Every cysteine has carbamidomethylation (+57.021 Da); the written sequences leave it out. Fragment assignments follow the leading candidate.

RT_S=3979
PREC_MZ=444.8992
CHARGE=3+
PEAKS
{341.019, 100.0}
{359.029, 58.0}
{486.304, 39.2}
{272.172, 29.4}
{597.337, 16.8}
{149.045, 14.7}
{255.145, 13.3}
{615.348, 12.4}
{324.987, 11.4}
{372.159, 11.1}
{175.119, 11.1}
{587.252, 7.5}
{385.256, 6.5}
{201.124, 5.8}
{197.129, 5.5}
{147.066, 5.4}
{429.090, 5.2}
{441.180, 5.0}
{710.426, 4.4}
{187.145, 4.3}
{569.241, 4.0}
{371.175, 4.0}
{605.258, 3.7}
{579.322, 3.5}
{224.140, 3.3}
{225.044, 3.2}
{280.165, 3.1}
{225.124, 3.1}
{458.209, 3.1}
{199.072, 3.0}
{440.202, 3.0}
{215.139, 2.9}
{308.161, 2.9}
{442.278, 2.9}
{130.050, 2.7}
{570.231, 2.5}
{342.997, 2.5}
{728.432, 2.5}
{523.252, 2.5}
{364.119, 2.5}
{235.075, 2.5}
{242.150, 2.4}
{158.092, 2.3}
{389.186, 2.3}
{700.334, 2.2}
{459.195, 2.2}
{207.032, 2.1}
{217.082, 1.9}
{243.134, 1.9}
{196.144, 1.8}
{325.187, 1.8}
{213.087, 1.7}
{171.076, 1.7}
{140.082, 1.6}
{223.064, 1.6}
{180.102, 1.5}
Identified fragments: {"486.304": "y4", "272.172": "y2", "597.337": "y5-H2O", "255.145": "y2-NH3", "615.348": "y5", "372.159": "b3-NH3", "175.119": "y1", "587.252": "b5-H2O", "385.256": "y3", "710.426": "y6-H2O", "371.175": "b3-H2O", "605.258": "b5", "224.140": "b2-H2O", "225.124": "b2-NH3", "458.209": "b4-H2O", "728.432": "y6", "364.119": "internal M[Oxidation]SE", "242.150": "b2", "158.092": "y1-NH3", "389.186": "b3", "700.334": "b6-H2O", "459.195": "b4-NH3", "325.187": "b3-CH4SO"}
Rank 1: QLM[Oxidation]SELETLPR
Match confidence: near certain
Other possibilities: -
Chemical formula: C56H97N15O20S; Calculated mass: 1331.6755 Da; Error: +0.2 ppm; Explained intensity: 41%; Bond coverage: 8 of 10; Source protein: Coiled-coil domain-containing protein 22 (CCDC22, O60826); Position in protein: 476-486; Neutral mass: 1331.676 Da

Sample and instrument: Sample: Homo sapiens. Enzymatic digestion was performed using trypsin. Fragmentation | HCD.